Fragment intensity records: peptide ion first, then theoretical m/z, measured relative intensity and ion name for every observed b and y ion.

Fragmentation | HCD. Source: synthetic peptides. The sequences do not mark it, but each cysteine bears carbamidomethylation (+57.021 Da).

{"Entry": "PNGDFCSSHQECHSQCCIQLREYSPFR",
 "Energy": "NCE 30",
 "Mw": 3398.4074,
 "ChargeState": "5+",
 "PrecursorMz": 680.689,
 "peakList": [[175.1190,39,"y1"],[212.1030,59,"b2"],[269.1244,7,"b3"],[384.1514,21,"b4"],[419.2401,7,"y3"],[477.7432,4,"y7²⁺"],[506.2722,4,"y4"],[519.5262,13,"b13³⁺"],[531.2198,4,"b5"],[534.2853,4,"y8²⁺"],[548.5369,13,"b14³⁺"],[565.7196,4,"b10²⁺"],[598.3146,24,"y9²⁺"],[615.2908,6,"y14³⁺"],[654.8566,14,"y10²⁺"],[660.9771,24,"y15³⁺"],[669.3355,16,"y5"],[710.2562,6,"b12²⁺"],[714.3206,50,"y16³⁺"],[734.8719,43,"y11²⁺"],[757.3348,17,"y17³⁺"],[778.7857,6,"b13²⁺"],[800.0211,23,"y18³⁺"],[814.8872,100,"y12²⁺"],[845.7073,56,"y19³⁺"],[874.7180,30,"y20³⁺"],[878.9165,50,"y13²⁺"],[903.7287,59,"y21³⁺"],[922.4326,91,"y14²⁺"],[957.0722,51,"y22³⁺"],[990.9620,13,"y15²⁺"],[1006.0950,19,"y23³⁺"],[1044.4374,16,"y24³⁺"],[1070.9773,7,"y16²⁺"],[1135.4987,11,"y17²⁺"]]}

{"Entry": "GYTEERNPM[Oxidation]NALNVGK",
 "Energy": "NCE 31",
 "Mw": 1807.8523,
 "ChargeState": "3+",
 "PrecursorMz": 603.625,
 "peakList": [[147.1128,13,"y1"],[204.1343,38,"y2"],[221.0921,39,"b2"],[303.2027,21,"y3"],[322.1397,16,"b3"],[417.2456,22,"y4"],[474.2145,2,"b8²⁺"],[480.2526,45,"y9²⁺"],[530.3297,24,"y5"],[601.3668,12,"y6"],[615.3246,20,"y11²⁺"],[640.2722,2,"b11²⁺"],[679.8459,57,"y12²⁺"],[715.4097,35,"y7"],[736.3260,10,"b6"],[744.3672,56,"y13²⁺"],[794.8911,100,"y14²⁺"],[850.3690,28,"b7"],[862.4451,6,"y8"],[959.4979,4,"y9"]]}

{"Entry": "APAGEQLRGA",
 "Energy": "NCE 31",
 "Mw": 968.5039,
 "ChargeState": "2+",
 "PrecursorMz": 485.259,
 "peakList": [[169.0972,29,"b2"],[240.1343,6,"b3"],[297.1557,2,"b4"],[303.1775,4,"y3"],[401.2143,1,"y8²⁺"],[416.2616,6,"y4"],[426.1983,1,"b5"],[440.7354,3,"b9²⁺"],[449.7407,100,"y9²⁺"],[544.3202,12,"y5"],[673.3628,7,"y6"],[730.3842,52,"y7"],[801.4213,72,"y8"],[898.4741,7,"y9"]]}

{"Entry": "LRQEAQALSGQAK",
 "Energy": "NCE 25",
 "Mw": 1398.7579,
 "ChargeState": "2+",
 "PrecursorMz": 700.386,
 "peakList": [[147.1128,52,"y1"],[218.1499,71,"y2"],[270.1924,24,"b2"],[346.2085,13,"y3"],[398.2510,8,"b3"],[399.2169,15,"b7²⁺"],[403.2299,47,"y4"],[455.7589,15,"b8²⁺"],[490.2620,89,"y5"],[499.2749,20,"b9²⁺"],[527.2936,36,"b4"],[527.7856,7,"b10²⁺"],[565.7936,6,"y11²⁺"],[591.8149,26,"b11²⁺"],[598.3307,19,"b5"],[603.3461,35,"y6"],[627.3335,42,"b12²⁺"],[674.3832,38,"y7"],[726.3893,46,"b6"],[797.4265,44,"b7"],[802.4418,18,"y8"],[873.4789,40,"y9"],[910.5105,100,"b8"],[997.5425,42,"b9"],[1002.5214,8,"y10"],[1054.5640,26,"b10"],[1130.5801,25,"y11"],[1182.6226,74,"b11"],[1253.6597,66,"b12"]]}

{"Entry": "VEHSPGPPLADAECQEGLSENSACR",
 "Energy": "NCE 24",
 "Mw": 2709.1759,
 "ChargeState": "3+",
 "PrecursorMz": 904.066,
 "peakList": [[175.1190,7,"y1"],[335.1496,12,"y2"],[352.6718,1,"b7²⁺"],[366.1772,6,"b3"],[401.1981,6,"b8²⁺"],[406.1867,10,"y3"],[412.1718,1,"y7²⁺"],[453.2092,18,"b4"],[457.7402,6,"b9²⁺"],[493.2188,16,"y4"],[493.2587,4,"b10²⁺"],[497.2245,1,"y9²⁺"],[550.7722,16,"b11²⁺"],[561.7458,3,"y10²⁺"],[586.2908,12,"b12²⁺"],[607.2617,25,"y5"],[625.7751,7,"y11²⁺"],[650.8120,18,"b13²⁺"],[704.3362,3,"b7"],[705.7905,18,"y12²⁺"],[730.8274,13,"b14²⁺"],[736.3043,26,"y6"],[770.3118,1,"y13²⁺"],[794.8566,19,"b15²⁺"],[805.8303,4,"y14²⁺"],[823.3363,100,"y7"],[859.3779,44,"b16²⁺"],[863.3438,1,"y15²⁺"],[887.8887,25,"b17²⁺"],[898.8624,3,"y16²⁺"],[914.4730,15,"b9"],[936.4203,25,"y8"],[944.4307,29,"b18²⁺"],[985.5101,13,"b10"],[987.9467,10,"b19²⁺"],[993.4418,79,"y9"],[1003.9307,3,"y18²⁺"],[1052.4680,12,"b20²⁺"],[1080.9679,1,"y20²⁺"],[1100.5371,10,"b11"],[1109.4895,4,"b21²⁺"],[1122.4844,34,"y10"],[1129.4943,12,"y21²⁺"],[1153.0055,3,"b22²⁺"],[1171.5742,10,"b12"],[1173.0103,1,"y22²⁺"],[1250.5430,13,"y11"],[1268.5394,1,"b24²⁺"],[1300.6168,21,"b13"],[1410.5736,12,"y12"],[1460.6475,4,"b14"],[1539.6162,3,"y13"],[1588.7061,3,"b15"]]}

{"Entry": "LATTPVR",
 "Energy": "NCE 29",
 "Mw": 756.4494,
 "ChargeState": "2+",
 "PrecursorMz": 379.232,
 "peakList": [[175.1190,13,"y1"],[185.1284,27,"b2"],[236.6475,1,"y4²⁺"],[274.1874,2,"y2"],[286.1761,3,"b3"],[371.2401,44,"y3"],[472.2878,18,"y4"],[573.3355,100,"y5"],[644.3726,50,"y6"]]}

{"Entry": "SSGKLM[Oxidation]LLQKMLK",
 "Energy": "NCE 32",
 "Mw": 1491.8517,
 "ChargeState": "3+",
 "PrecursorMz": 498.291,
 "peakList": [[147.1128,59,"y1"],[175.0713,49,"b2"],[260.1698,2,"y4²⁺"],[260.1969,30,"y2"],[310.6573,18,"b6²⁺"],[324.1991,2,"y5²⁺"],[360.1878,3,"b4"],[367.1993,8,"b7²⁺"],[380.7411,8,"y6²⁺"],[391.2374,29,"y3"],[423.7413,2,"b8²⁺"],[437.2831,4,"y7²⁺"],[473.2718,12,"b5"],[510.8008,6,"y8²⁺"],[519.3323,30,"y4"],[551.8181,3,"b10²⁺"],[567.3429,30,"y9²⁺"],[617.3383,12,"b11²⁺"],[620.3073,30,"b6"],[631.3904,17,"y10²⁺"],[647.3909,60,"y5"],[659.9011,100,"y11²⁺"],[673.8804,4,"b12²⁺"],[703.4171,61,"y12²⁺"],[733.3913,35,"b7"],[760.4750,32,"y6"],[846.4753,7,"b8"],[873.5590,16,"y7"],[974.5339,6,"b9"],[1020.5944,9,"y8"],[1102.6289,1,"b10"],[1133.6785,6,"y9"]]}

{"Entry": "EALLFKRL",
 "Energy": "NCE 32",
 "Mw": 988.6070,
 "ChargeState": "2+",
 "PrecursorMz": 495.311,
 "peakList": [[132.1019,2,"y1"],[201.0870,35,"b2"],[282.1868,5,"y4²⁺"],[288.2030,8,"y2"],[314.1711,15,"b3"],[338.7289,19,"y5²⁺"],[395.2709,20,"y6²⁺"],[416.2980,24,"y3"],[427.2551,2,"b4"],[429.7634,21,"b7²⁺"],[430.7895,12,"y7²⁺"],[563.3664,100,"y4"],[676.4504,75,"y5"],[789.5345,28,"y6"],[860.5717,4,"y7"]]}

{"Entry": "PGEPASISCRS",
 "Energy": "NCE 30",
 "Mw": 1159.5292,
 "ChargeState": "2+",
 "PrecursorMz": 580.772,
 "peakList": [[155.0815,28,"b2"],[284.1241,73,"b3"],[381.1768,5,"b4"],[422.1816,2,"y3"],[439.2134,36,"y8²⁺"],[452.2140,4,"b5"],[503.7347,1,"y9²⁺"],[509.2137,19,"y4"],[528.2505,2,"b10²⁺"],[539.2460,2,"b6"],[622.2977,10,"y5"],[709.3298,20,"y6"],[780.3669,14,"y7"],[877.4196,100,"y8"],[1006.4622,6,"y9"],[1063.4836,21,"y10"]]}